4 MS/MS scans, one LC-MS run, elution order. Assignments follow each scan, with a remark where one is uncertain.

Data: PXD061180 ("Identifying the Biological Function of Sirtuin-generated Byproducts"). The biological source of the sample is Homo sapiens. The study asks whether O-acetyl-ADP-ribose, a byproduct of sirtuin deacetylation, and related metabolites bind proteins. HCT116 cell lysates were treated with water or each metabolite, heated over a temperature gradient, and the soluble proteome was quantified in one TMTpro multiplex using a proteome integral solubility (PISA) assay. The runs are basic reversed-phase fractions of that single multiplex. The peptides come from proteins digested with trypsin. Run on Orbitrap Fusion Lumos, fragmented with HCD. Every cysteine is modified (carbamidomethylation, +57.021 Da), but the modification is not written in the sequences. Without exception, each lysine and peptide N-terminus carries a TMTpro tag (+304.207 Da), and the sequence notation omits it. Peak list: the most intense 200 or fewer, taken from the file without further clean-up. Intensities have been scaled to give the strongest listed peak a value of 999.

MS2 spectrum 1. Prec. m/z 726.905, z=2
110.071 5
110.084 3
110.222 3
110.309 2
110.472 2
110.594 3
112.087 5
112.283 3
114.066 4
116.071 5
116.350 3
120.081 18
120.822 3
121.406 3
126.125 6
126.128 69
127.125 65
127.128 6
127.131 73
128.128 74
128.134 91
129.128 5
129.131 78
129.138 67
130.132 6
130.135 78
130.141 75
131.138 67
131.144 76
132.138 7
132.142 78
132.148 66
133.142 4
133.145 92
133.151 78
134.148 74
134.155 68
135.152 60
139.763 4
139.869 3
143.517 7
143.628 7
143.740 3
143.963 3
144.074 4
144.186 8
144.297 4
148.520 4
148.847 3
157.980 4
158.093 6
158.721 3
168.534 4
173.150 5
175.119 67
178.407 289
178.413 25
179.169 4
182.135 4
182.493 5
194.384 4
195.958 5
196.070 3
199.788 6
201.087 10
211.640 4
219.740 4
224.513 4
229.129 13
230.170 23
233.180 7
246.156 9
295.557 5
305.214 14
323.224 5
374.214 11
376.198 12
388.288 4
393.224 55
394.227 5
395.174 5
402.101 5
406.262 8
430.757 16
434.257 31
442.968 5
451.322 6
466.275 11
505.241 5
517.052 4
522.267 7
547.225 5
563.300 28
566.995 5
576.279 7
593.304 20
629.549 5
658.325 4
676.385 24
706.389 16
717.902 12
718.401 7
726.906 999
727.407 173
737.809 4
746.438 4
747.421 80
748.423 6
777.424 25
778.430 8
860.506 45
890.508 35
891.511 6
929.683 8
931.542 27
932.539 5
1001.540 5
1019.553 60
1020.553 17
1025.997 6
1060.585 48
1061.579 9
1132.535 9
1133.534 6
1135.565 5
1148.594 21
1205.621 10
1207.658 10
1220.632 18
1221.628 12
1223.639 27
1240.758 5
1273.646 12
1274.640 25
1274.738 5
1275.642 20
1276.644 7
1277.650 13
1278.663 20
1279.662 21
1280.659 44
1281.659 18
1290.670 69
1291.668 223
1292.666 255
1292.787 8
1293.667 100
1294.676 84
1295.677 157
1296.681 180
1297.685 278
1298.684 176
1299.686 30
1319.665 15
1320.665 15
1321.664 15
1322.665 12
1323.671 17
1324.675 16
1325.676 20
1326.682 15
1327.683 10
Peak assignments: [(112.09, "imm(R-NH3)"), (120.08, "imm(F)"), (126.13, "tag reporter"), (126.13, "tag reporter"), (127.13, "tag reporter"), (127.13, "tag reporter"), (127.13, "tag reporter"), (128.13, "tag reporter"), (128.13, "tag reporter"), (129.13, "tag reporter"), (129.13, "tag reporter"), (129.14, "tag reporter"), (130.13, "tag reporter"), (130.14, "tag reporter"), (130.14, "tag reporter"), (131.14, "tag reporter"), (131.14, "tag reporter"), (132.14, "tag reporter"), (132.14, "tag reporter"), (132.15, "tag reporter"), (133.14, "tag reporter"), (133.15, "tag reporter"), (133.15, "tag reporter"), (134.15, "tag reporter"), (134.16, "tag reporter"), (135.15, "tag reporter"), (158.09, "y1-NH3"), (175.12, "y1"), (229.13, "y2-NH3"), (246.16, "y2"), (305.21, "cleaved tag"), (376.20, "y3-NH3"), (393.22, "y3"), (394.23, "y3 M+1"), (406.26, "a1"), (434.26, "b1"), (505.24, "y4-NH3"), (522.27, "y4"), (563.30, "b2"), (576.28, "y5-NH3"), (593.30, "y5"), (676.39, "b3"), (706.39, "y6"), (717.90, "parent-H2O 2+"), (718.40, "parent-H2O 2+ M+1"), (726.91, "parent 2+"), (727.41, "parent 2+ M+1"), (747.42, "b4"), (748.42, "b4 M+1"), (777.42, "y7"), (778.43, "y7 M+1"), (860.51, "b5"), (890.51, "y8"), (891.51, "y8 M+1"), (931.54, "b6"), (932.54, "b6 M+1"), (1001.54, "y9-H2O"), (1019.55, "y9"), (1020.55, "y9 M+1"), (1060.59, "b7"), (1061.58, "b7 M+1"), (1207.66, "b8")]
Putative peptide: EQ[+0.9840]LAIAEFAR, probability 0.99
Modifications: deamidation on Q2
Formula: C59[13C]7H106N14[15N]2O20
Bond coverage: 9 of 9
Species: Homo sapiens

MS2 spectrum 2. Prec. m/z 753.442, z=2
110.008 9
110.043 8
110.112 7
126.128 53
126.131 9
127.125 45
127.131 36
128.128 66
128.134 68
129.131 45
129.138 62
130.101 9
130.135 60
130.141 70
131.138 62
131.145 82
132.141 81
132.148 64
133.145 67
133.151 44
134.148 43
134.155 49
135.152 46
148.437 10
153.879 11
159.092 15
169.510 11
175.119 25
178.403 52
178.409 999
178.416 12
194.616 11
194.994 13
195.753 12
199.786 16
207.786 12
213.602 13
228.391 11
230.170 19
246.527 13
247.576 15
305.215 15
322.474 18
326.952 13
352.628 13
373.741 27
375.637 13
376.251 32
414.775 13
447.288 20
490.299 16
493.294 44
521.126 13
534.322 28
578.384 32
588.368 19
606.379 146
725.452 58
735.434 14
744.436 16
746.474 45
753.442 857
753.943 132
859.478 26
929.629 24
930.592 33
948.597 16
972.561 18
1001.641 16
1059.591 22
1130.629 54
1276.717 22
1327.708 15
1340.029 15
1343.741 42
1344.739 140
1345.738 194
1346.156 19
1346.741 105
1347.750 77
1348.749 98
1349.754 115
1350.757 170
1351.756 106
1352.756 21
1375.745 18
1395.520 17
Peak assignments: [(126.13, "tag reporter"), (126.13, "tag reporter"), (127.13, "tag reporter"), (127.13, "tag reporter"), (128.13, "tag reporter"), (128.13, "tag reporter"), (129.13, "tag reporter"), (129.14, "tag reporter"), (130.14, "tag reporter"), (130.14, "tag reporter"), (131.14, "tag reporter"), (131.15, "tag reporter"), (132.14, "tag reporter"), (132.15, "tag reporter"), (133.15, "tag reporter"), (133.15, "tag reporter"), (134.15, "tag reporter"), (134.16, "tag reporter"), (135.15, "tag reporter"), (159.09, "imm(W)"), (175.12, "y1"), (305.22, "cleaved tag"), (376.25, "b1"), (447.29, "b2"), (534.32, "b3"), (744.44, "parent-H2O 2+"), (746.47, "b5"), (753.44, "parent 2+"), (753.94, "parent 2+ M+1"), (859.48, "y8"), (930.59, "b7"), (972.56, "y9"), (1059.59, "y10"), (1130.63, "y11")]
Putative peptide: AASIVLAAGWSR, probability 0.90
Modifications: only the fixed ones
Formula: C62[13C]7H113N17[15N]2O18
Bond coverage: 7 of 11
Species: Homo sapiens

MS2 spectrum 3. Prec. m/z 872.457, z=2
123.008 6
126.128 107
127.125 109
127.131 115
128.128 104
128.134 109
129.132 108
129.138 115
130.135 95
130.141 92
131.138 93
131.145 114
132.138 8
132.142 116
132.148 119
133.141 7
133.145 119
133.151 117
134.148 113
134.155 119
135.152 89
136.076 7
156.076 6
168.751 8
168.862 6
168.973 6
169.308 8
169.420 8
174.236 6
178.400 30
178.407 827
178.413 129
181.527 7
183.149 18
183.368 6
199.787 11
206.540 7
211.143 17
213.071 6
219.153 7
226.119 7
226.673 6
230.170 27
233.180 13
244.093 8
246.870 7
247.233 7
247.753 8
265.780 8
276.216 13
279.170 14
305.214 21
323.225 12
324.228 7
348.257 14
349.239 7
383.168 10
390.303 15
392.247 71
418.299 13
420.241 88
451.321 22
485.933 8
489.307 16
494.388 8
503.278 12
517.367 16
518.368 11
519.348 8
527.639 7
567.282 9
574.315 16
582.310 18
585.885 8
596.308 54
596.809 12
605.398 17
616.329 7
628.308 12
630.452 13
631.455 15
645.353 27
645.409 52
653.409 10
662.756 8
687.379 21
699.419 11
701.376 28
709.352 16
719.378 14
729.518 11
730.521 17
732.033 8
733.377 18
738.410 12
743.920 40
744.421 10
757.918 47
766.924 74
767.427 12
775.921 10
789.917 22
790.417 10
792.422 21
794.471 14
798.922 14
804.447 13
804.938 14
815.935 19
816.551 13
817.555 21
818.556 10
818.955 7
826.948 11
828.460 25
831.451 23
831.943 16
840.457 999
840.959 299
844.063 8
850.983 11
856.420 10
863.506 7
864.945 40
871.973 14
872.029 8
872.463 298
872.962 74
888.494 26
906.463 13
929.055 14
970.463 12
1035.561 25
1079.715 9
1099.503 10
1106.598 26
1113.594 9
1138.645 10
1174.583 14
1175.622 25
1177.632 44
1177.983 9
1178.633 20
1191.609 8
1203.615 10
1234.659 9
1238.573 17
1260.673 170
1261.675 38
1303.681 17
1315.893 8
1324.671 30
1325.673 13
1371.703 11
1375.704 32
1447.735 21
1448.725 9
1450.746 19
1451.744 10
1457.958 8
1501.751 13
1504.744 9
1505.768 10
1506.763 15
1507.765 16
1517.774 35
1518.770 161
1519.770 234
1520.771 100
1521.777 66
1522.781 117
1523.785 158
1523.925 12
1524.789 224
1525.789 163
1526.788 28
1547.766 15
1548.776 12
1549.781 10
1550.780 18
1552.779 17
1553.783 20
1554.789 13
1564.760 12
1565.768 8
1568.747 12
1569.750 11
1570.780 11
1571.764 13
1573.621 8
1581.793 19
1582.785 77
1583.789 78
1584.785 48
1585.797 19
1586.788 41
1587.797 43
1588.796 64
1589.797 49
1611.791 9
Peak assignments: [(126.13, "tag reporter"), (127.13, "tag reporter"), (127.13, "tag reporter"), (128.13, "tag reporter"), (128.13, "tag reporter"), (129.13, "tag reporter"), (129.14, "tag reporter"), (130.14, "tag reporter"), (130.14, "tag reporter"), (131.14, "tag reporter"), (131.15, "tag reporter"), (132.14, "tag reporter"), (132.14, "tag reporter"), (132.15, "tag reporter"), (133.14, "tag reporter"), (133.15, "tag reporter"), (133.15, "tag reporter"), (134.15, "tag reporter"), (134.16, "tag reporter"), (135.15, "tag reporter"), (279.17, "y2"), (305.21, "cleaved tag"), (420.24, "b1"), (489.31, "y4"), (503.28, "b2-CH4SO"), (567.28, "b2"), (574.32, "b3-CH4SO"), (628.31, "b8 2+"), (645.35, "b4-CH4SO"), (645.41, "y5"), (709.35, "b4"), (733.38, "b10 2+"), (789.92, "b11 2+"), (790.42, "b11 2+ M+1"), (792.42, "b5-CH4SO"), (840.46, "parent-CH4SO 2+"), (840.96, "parent-CH4SO 2+ M+1"), (856.42, "b5"), (888.49, "y7"), (906.46, "b6-CH4SO"), (970.46, "b6"), (1035.56, "y8"), (1099.50, "b7"), (1106.60, "y9"), (1177.63, "y10"), (1178.63, "y10 M+1"), (1191.61, "b8-CH4SO"), (1238.57, "b8-NH3"), (1260.67, "y11-CH4SO"), (1261.68, "y11-CH4SO M+1"), (1324.67, "y11"), (1325.67, "y11 M+1"), (1447.74, "b10-H2O")]
Putative peptide: DM[+15.9949]AAFNERPIIF, probability 0.90
Modifications: oxidation on M2
Formula: C73[13C]7H123N17[15N]2O22S
Bond coverage: 10 of 11
Species: Homo sapiens
Termini: one end was not made by the enzyme

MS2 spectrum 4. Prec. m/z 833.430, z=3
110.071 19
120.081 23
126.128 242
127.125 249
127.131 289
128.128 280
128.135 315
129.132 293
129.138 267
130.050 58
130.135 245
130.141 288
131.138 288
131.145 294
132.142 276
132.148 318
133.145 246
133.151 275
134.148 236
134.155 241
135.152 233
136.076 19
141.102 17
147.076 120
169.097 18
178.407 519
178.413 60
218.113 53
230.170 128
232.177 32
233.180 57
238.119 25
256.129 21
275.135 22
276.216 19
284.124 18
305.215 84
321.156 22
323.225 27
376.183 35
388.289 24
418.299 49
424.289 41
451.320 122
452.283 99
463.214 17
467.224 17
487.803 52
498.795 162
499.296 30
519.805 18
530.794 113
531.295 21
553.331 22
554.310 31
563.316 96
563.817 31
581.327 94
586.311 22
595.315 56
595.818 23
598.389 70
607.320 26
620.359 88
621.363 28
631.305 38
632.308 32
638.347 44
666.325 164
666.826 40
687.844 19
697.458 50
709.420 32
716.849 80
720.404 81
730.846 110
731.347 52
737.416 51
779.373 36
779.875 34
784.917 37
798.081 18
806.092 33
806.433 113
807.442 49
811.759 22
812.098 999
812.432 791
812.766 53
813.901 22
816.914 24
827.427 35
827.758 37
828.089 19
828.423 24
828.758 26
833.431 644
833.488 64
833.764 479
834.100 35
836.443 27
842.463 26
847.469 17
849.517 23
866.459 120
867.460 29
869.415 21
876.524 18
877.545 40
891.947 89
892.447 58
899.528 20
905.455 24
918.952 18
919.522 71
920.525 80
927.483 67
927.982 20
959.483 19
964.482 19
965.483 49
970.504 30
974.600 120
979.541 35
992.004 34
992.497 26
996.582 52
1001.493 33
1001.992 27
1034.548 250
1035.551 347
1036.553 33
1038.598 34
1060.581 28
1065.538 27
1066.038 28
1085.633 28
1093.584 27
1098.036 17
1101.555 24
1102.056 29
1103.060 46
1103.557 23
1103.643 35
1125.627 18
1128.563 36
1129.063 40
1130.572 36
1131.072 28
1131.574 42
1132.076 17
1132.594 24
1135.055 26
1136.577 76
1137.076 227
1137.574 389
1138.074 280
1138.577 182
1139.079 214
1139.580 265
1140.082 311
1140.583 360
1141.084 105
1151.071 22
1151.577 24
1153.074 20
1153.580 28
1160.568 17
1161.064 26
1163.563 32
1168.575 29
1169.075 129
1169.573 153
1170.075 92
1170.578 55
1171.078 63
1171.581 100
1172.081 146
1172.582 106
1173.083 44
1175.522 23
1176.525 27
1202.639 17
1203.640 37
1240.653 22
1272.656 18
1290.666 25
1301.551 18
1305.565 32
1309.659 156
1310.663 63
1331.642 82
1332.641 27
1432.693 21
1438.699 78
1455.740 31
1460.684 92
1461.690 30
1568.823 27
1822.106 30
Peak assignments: -
Putative peptide: no reliable match